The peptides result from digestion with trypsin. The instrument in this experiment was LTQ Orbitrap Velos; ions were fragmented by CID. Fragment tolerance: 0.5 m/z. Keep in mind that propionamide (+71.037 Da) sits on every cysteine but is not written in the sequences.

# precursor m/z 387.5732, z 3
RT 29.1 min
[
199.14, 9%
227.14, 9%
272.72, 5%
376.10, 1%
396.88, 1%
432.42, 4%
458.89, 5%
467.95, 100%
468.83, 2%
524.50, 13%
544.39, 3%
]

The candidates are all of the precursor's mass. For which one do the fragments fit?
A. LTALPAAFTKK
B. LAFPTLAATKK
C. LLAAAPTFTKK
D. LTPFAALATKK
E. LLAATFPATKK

Choice E, LLAATFPATKK.

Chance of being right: 99%
Ions assigned: a2 (199.14), b2 (227.14), y5^2 (272.72), y8^2 (432.42), y9-18^2 (458.89), y9^2 (467.95), y10^2 (524.50), y5 (544.39)